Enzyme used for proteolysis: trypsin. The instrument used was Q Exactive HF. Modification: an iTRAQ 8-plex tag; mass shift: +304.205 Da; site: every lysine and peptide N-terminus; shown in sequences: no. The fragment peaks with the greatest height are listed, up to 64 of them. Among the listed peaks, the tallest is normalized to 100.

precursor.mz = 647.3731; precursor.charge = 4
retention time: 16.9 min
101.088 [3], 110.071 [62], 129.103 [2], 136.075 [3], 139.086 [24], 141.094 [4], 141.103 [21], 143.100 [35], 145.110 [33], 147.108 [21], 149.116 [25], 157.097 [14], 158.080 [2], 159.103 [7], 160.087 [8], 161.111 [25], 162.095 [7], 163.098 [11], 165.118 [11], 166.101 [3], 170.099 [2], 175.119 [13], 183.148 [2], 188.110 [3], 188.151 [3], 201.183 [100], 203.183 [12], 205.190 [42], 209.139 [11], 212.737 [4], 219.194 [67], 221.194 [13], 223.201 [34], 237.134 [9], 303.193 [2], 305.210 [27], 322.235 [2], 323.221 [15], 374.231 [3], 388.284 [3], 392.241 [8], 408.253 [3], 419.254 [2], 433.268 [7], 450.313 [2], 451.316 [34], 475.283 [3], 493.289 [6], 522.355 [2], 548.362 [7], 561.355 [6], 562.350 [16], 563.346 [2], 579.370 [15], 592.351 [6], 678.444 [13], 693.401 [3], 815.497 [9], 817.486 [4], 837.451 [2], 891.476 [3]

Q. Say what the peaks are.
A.
| m/z | ion |
|---|---|
| 110.071 | H immonium |
| 305.210 | cleaved tag |
| 392.241 | b1 |
| 408.253 | y4^2 |
| 451.316 | y1 |
| 475.283 | b2-H2O |
| 493.289 | b2 |
| 562.350 | y2-NH3 |
| 579.370 | y2 |
| 592.351 | b3 |
| 678.444 | y3 |
| 693.401 | b4 |
| 815.497 | y4 |

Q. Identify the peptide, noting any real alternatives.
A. STVTM[Oxidation]DGDKLVHVQK 99%

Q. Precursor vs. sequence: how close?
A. The calculated m/z comes out at 647.3727, for an error of +0.7 ppm.

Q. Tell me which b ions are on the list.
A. b1, b2, b3 and b4.

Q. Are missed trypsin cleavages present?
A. 1: after K9.